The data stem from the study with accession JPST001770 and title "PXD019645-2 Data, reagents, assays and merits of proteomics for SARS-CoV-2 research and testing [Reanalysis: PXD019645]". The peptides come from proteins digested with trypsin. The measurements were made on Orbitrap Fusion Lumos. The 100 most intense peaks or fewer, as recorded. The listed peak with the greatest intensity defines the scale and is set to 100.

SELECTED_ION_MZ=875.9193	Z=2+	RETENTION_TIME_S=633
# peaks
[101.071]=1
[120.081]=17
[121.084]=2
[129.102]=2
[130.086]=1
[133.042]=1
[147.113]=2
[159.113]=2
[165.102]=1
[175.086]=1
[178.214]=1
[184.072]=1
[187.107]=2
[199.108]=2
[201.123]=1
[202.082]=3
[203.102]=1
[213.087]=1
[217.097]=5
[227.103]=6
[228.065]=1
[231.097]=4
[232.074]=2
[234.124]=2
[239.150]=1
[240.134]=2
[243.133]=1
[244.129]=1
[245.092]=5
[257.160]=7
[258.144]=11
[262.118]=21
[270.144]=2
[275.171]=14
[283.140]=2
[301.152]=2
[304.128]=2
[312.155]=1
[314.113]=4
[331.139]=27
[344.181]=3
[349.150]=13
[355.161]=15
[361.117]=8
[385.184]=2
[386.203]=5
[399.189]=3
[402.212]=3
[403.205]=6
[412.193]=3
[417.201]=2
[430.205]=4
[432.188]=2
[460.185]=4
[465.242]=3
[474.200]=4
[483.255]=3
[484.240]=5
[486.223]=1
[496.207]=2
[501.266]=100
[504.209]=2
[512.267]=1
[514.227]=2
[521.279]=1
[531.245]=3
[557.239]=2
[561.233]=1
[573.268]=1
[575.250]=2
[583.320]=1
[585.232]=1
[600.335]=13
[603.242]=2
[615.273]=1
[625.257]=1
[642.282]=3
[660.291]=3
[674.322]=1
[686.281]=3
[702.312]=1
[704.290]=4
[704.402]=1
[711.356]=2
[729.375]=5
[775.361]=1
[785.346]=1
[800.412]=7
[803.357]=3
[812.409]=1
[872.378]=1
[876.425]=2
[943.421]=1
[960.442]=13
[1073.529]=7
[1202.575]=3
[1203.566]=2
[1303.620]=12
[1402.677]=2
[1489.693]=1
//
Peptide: FNSVTELC[Carbamidomethyl]AEVPEQK
Estimated probability: 0.99
Chemical formula: C75H119N19O27S
Calculated monoisotopic mass: 1749.8244 Da
Precursor error: -0.2 ppm
Explained intensity: 80%
Measured neutral mass: 1749.824 Da
Fragment matches: 501.266 is y4, 331.139 is b3-H2O, 262.118 is b2, 120.081 is imm F, 355.161 is int(PEQ), 275.171 is y2, 960.442 is y8, 349.150 is b3, 600.335 is y5, 1303.620 is y11, 258.144 is y2-NH3, 361.117 is int(C[Carbamidomethyl]AE), 1073.529 is y9, 800.412 is y7, 257.160 is y2-H2O, 227.103 is int(PE), 484.240 is y4-NH3, 729.375 is y6, 386.203 is y3-H2O, 245.092 is b2-NH3, 460.185 is int(C[Carbamidomethyl]AEV), 430.205 is b4-H2O, 231.097 is int(TE), 474.200 is int(ELC[Carbamidomethyl]A), 344.181 is int(TEL), 1202.575 is y10, 202.082 is int(NS), 483.255 is y4-H2O, 660.291 is b6-H2O, 159.113 is int(SV-CO), 234.124 is a2, 232.074 is int(C[Carbamidomethyl]A), 147.113 is y1, 129.102 is y1-H2O, 504.209 is int(TELC[Carbamidomethyl]), 283.140 is int(NSV-H2O), 199.108 is int(PE-CO), 187.107 is int(SV), 1402.677 is y12, 301.152 is int(NSV), 121.084 is imm F isotope, 184.072 is int(NS-H2O), 213.087 is int(TE-H2O), 130.086 is y1-NH3, 133.042 is imm C(cam), 101.071 is imm Q, 943.421 is y8-NH3, 201.123 is int(VT), 203.102 is int(TE-CO), 243.133 is int(EL)